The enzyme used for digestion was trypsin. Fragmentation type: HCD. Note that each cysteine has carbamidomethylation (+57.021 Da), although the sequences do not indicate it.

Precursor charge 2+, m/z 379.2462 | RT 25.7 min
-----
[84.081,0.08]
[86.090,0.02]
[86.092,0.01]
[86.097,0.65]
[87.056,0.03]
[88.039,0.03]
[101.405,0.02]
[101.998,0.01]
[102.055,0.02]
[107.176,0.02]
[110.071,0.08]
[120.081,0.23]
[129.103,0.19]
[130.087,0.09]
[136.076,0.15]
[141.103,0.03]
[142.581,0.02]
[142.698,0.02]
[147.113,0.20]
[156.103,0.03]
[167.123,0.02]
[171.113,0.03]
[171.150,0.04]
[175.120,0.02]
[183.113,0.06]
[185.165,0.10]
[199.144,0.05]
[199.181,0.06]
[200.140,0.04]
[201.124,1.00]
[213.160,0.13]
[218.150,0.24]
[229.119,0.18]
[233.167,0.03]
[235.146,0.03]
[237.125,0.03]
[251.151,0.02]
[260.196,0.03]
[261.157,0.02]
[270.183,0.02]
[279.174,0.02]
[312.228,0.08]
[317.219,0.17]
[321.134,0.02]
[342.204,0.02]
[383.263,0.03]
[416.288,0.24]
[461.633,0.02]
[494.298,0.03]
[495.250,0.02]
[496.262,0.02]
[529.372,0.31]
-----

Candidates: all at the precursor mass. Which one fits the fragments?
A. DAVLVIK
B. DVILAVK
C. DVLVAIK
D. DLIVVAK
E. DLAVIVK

D - DLIVVAK.

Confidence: probable, 95%
Explained peaks: 84.081 immonium K-NH3; 86.097 immonium L/I; 88.039 a1; 129.103 y1-H2O; 130.087 y1-NH3; 147.113 y1; 171.113 int(VA); 171.150 int(VV-CO); 185.165 int(IV-CO); 199.144 int(VV); 200.140 y2-H2O; 201.124 a2; 213.160 int(IV); 218.150 y2; 229.119 b2; 270.183 int(VVA); 312.228 int(IVV); 317.219 y3; 342.204 b3; 383.263 int(IVVA); 416.288 y4; 529.372 y5